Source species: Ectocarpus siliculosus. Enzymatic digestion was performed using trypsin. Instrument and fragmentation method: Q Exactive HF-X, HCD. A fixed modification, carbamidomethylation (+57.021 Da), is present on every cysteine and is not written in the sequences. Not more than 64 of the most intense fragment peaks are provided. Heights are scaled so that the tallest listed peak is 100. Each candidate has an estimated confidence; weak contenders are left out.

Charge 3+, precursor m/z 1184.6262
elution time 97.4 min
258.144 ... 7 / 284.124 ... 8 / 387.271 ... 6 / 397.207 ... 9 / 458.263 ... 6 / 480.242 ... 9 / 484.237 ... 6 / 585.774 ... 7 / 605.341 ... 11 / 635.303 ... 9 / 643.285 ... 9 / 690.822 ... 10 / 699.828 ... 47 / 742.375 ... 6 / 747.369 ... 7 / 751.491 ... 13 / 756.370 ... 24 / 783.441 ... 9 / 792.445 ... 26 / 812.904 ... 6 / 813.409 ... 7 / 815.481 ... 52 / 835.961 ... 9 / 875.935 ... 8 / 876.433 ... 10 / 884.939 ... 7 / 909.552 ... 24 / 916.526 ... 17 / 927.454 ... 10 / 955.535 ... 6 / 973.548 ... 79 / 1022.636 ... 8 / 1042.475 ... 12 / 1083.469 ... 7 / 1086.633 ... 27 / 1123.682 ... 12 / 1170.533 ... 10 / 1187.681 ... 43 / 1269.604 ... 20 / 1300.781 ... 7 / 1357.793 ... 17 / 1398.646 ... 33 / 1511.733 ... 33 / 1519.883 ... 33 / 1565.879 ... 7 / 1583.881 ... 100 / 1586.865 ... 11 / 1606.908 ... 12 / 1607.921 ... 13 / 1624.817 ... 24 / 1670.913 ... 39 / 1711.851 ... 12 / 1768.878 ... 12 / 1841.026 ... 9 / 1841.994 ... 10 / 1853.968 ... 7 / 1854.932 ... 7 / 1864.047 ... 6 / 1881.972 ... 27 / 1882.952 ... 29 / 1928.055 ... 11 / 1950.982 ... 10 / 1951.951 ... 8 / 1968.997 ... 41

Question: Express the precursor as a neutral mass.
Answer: It is 3550.857 Da, since (m/z − 1.00728) × 3 gives that value.

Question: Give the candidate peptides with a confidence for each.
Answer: ITTPRNEDDQVEILSGLSPEGLTLGTPIAM[Oxidation]LVR (prob. 0.99)

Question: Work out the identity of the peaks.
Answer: y3 at 387.271; y5 at 605.341; y7 at 815.481; y8 at 916.526; y9 at 973.548; y10 at 1086.633; y11 at 1187.681; y13 at 1357.793; y15 at 1583.881; y15²⁺ at 792.445; y16 at 1670.913; y16²⁺ at 835.961; y18 at 1841.026; y19 at 1928.055; b8 at 927.454; b9 at 1042.475; b10 at 1170.533; b10²⁺ at 585.774; b11 at 1269.604; b11²⁺ at 635.303; b12 at 1398.646; b12²⁺ at 699.828; b13 at 1511.733; b13²⁺ at 756.370; b14 at 1624.817; b14²⁺ at 812.904; b15 at 1711.851; b16 at 1768.878; b16²⁺ at 884.939; b17 at 1881.972; b18 at 1968.997; y9-CH4SO at 909.552; y9-H2O at 955.535; y10-CH4SO at 1022.636; y11-CH4SO at 1123.682; y15-CH4SO at 1519.883; y15-H2O at 1565.879; y15-H2O²⁺ at 783.441; y16-CH4SO at 1606.908; y19-CH4SO at 1864.047; b12-H2O²⁺ at 690.822; b13-H2O²⁺ at 747.369; b16-H2O²⁺ at 875.935; b16-NH3²⁺ at 876.433; b18-H2O at 1950.982; b18-NH3 at 1951.951; a17 at 1853.968; LSG internal at 258.144; PEG internal at 284.124; PEGL internal at 397.207; b14²⁺ iso1 at 813.409; y16-CH4SO iso1 at 1607.921

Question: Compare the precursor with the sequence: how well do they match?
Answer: The m/z calculates to 1184.6257, so the error is +0.4 ppm.

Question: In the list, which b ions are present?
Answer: b8, b9, b10, b11, b12, b13, b14, b15, b16, b17 and b18.

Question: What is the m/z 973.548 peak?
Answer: Ion y9 is the peak at m/z 973.548: the last 9 residues (GTPIAMLVR), charge 1+.